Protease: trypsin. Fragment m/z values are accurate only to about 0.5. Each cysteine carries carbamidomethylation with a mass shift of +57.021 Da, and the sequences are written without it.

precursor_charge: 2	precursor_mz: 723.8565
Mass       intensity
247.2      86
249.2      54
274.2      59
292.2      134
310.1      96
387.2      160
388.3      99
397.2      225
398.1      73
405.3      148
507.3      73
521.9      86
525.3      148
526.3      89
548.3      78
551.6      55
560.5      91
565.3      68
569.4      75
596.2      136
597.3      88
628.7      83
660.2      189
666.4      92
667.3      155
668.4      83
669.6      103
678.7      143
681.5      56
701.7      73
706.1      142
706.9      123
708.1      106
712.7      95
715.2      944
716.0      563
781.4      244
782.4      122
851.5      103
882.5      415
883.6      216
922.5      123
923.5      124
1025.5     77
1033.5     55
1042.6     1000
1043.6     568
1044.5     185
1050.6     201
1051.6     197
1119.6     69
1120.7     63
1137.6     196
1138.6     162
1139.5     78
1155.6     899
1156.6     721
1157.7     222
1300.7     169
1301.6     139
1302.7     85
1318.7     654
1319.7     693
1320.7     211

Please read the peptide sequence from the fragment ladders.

The precursor's neutral mass is 1445.698 Da, given m/z 723.8565 and charge 2+.

The y series goes from the C-terminus, and its starting value is water plus a proton (19.018):
y2 310.1: +291.1 = a gap consistent with C(+57.02) + M, or K/Q + Y
y3 397.2: +87.1 = S
y4 525.3: +128.1 = K/Q
y5 596.2: +70.9 = A
y6 667.3: +71.1 = A
y7 781.4: +114.1 = N
y8 882.5: +101.1 = T
y9 1042.6: +160.1 = C(+57.02)
y10 1155.6: +113.0 = L/I
y11 1318.7: +163.1 = Y
Interval from the last y ion to the full peptide (MH+): 128.0 = K/Q

Stepping through the b ions from the N-terminus, beginning from a proton (1.007):
b2 292.2: +291.2 = a gap consistent with C(+57.02) + M, or K/Q + Y
b3 405.3: +113.1 = L/I
b4 565.3: +160.0 = C(+57.02)
b5 666.4: +101.1 = T
b7 851.5: +185.1 = a gap consistent with A + N, or G + K/Q
b8 922.5: +71.0 = A
b9 1050.6: +128.1 = K/Q
b10 1137.6: +87.0 = S
b11 1300.7: +163.1 = Y
From the end of the b ladder to the whole peptide (MH+, less water): 128.0 = K/Q

The match is KYICTNAAQSYK (calculated mass 1445.697 Da). These steps cannot tell L from I or K from Q.

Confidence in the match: 99%
Fragment assignments:
  274.2 b2-H2O
  292.2 b2
  310.1 y2
  397.2 y3
  398.1 y3 isotope
  405.3 b3
  507.3 y4-H2O
  521.9 y9^2
  525.3 y4
  548.3 b4-NH3
  565.3 b4
  596.2 y5
  660.2 y11^2
  666.4 b5
  667.3 y6
  668.4 y6 isotope
  715.2 precursor-H2O^2
  781.4 y7
  782.4 y7 isotope
  851.5 b7
  882.5 y8
  883.6 y8 isotope
  922.5 b8
  1025.5 y9-NH3
  1033.5 b9-NH3
  1042.6 y9
  1043.6 y9 isotope
  1050.6 b9
  1119.6 b10-H2O
  1137.6 b10
  1155.6 y10
  1156.6 y10 isotope
  1300.7 b11
  1318.7 y11